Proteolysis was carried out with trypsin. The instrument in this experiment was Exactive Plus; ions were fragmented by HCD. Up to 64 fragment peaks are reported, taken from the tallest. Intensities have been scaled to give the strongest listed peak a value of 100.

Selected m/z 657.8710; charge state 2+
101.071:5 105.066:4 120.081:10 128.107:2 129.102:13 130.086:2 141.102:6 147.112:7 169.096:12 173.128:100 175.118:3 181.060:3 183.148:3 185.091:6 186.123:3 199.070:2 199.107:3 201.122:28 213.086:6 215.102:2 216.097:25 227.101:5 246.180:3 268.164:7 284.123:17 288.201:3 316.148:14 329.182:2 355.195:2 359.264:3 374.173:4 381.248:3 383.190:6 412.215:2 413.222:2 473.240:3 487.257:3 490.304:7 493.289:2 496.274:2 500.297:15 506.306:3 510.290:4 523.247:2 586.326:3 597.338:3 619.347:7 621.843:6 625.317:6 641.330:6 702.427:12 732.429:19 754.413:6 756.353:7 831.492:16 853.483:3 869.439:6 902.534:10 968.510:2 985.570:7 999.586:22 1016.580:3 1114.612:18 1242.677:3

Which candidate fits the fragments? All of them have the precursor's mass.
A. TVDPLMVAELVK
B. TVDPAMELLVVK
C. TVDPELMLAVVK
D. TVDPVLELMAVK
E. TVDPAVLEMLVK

E (TVDPAVLEMLVK). The number of matched b and y ions is 9 for A, 9 for B, 8 for C, 9 for D and 13 for E.

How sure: 99%
Fragment ions:
- y1-H2O+, 129.102
- y1-NH3+, 130.086
- int PA-CO, 141.102
- y1+, 147.112
- int PA, 169.096
- a2+, 173.128
- int DP-CO, 185.091
- b2+, 201.122
- int DP, 213.086
- int VD, 215.102
- y2+, 246.180
- int PAV, 268.164
- int DPA, 284.123
- b3+, 316.148
- y3+, 359.264
- int LEM, 374.173
- int PAVL, 381.248
- int VDPA, 383.190
- int VLEM, 473.240
- int LEML, 487.257
- y4+, 490.304
- y9++, 500.297
- int PAVLE, 510.290
- y5+, 619.347
- int PAVLEM, 641.330
- y6+, 732.429
- y7+, 831.492
- y8+, 902.534
- y9+, 999.586
- y10+, 1114.612